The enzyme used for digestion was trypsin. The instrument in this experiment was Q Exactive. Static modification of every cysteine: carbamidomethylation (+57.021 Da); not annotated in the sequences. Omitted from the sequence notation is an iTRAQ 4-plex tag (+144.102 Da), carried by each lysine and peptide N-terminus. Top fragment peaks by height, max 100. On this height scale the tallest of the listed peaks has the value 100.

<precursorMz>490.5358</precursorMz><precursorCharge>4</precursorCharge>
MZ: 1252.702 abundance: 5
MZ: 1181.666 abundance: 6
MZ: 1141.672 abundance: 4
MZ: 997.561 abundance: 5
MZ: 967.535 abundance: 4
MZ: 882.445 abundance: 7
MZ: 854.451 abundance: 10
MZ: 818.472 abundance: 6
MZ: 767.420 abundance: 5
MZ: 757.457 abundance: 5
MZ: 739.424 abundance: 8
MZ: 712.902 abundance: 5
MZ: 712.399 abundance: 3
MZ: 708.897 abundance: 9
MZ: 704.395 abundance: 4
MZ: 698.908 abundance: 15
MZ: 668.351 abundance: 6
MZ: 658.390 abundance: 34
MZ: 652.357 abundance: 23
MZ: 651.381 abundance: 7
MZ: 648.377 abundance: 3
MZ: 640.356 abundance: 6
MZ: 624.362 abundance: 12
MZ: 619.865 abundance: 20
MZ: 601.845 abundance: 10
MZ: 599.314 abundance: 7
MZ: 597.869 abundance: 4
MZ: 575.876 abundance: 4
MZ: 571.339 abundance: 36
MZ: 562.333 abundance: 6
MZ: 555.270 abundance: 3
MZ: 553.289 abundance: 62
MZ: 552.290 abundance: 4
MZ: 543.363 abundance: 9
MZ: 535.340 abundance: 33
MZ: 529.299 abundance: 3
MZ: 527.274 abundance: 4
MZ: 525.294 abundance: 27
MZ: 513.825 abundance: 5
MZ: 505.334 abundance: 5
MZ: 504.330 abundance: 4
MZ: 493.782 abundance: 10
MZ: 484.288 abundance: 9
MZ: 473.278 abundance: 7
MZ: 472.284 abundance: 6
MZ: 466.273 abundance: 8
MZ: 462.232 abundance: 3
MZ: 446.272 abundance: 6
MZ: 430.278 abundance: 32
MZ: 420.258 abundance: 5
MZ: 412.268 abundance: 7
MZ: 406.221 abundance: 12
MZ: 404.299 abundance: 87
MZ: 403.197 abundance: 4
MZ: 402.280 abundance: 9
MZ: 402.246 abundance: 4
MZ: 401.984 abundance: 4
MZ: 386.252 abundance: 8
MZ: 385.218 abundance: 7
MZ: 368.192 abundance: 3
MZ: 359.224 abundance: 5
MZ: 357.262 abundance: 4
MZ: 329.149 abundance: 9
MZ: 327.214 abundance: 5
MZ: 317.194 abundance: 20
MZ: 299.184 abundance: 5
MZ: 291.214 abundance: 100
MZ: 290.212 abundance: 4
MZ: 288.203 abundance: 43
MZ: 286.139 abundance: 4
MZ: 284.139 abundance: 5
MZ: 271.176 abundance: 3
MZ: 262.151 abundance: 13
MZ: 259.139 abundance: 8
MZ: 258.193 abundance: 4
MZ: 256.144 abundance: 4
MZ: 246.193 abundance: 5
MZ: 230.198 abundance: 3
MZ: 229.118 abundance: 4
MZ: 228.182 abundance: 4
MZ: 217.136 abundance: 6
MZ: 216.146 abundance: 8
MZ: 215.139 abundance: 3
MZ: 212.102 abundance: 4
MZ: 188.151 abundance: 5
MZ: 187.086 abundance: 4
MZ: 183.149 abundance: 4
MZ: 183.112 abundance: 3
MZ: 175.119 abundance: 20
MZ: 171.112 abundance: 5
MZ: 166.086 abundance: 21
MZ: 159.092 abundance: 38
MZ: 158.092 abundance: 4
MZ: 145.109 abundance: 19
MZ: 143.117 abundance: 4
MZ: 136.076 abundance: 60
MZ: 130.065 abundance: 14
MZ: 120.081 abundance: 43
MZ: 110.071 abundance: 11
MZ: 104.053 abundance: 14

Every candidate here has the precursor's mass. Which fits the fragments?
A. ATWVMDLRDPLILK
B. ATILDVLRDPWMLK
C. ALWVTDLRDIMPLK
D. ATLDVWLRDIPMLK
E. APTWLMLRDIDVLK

B. Count the b and y ions that match: 4 for A, 18 for B, 3 for C, 9 for D and 3 for E.

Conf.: 90%
Fragment assignments: 104.053 [immonium M]; 145.109 [whole tag]; 159.092 [immonium W]; 188.151 [a(1)]; 215.139 [TI internal]; 216.146 [b(1)]; 229.118 [LD internal]; 256.144 [PW-CO internal]; 284.139 [PW internal]; 291.214 [y(1)]; 299.184 [b(2)-H2O]; 317.194 [b(2)]; 385.218 [LRD internal]; 402.280 [a(3)]; 404.299 [y(2)]; 412.268 [b(3)-H2O]; 430.278 [b(3)]; 484.288 [DVLR internal]; 513.825 [b(8)++]; 535.340 [y(3)]; 543.363 [b(4)]; 555.270 [RDPW internal]; 562.333 [b(9)-H2O++]; 571.339 [b(9)++]; 601.845 [y(8)++]; 619.865 [b(10)++]; 651.381 [y(9)++]; 658.390 [b(5)]; 704.395 [y(4)-NH3]; 708.897 [y(10)++]; 712.902 [b(11)++]; 757.457 [b(6)]; 818.472 [y(5)]; 1141.672 [b(9)]